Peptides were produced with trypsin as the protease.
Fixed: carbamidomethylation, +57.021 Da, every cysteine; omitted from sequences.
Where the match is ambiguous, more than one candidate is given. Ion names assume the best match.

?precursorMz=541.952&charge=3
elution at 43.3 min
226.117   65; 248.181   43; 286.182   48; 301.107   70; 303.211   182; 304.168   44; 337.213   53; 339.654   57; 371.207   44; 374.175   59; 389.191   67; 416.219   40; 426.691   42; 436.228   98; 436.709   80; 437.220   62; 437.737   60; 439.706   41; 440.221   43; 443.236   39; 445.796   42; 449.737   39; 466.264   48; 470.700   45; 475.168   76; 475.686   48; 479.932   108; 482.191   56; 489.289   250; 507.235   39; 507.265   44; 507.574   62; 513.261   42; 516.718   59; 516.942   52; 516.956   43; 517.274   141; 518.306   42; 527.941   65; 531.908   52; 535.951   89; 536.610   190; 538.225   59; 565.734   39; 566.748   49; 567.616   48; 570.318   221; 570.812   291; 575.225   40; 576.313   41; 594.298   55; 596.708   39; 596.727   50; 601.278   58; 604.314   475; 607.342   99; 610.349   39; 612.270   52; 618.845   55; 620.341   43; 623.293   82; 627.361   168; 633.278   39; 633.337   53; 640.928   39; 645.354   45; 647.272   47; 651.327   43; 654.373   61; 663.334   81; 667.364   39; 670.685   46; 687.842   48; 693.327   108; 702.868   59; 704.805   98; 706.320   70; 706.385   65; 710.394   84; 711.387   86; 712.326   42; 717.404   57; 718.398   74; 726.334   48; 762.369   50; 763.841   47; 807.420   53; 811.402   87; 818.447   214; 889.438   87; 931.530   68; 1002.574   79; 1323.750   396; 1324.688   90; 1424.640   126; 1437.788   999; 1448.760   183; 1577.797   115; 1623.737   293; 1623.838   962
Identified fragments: 1437.788 is y(12), 604.314 is y(4), 1323.750 is y(11), 489.289 is y(3), 570.318 is y(9)^2, 818.447 is y(6), 303.211 is y(2), 479.932 is y(12)^3, 693.327 is b(7), 436.228 is NALH internal, 535.951 is parent-18^3, 889.438 is b(9)-18, 710.394 is y(12)-18^2, 1002.574 is y(8), 301.107 is b(3), 931.530 is y(7), 717.404 is y(5), 466.264 is y(7)^2, 286.182 is y(2)-17
Call: GENALHALTLDWKR (secure, 99%)
Mods: none
Molecular formula: C72H114N22O21
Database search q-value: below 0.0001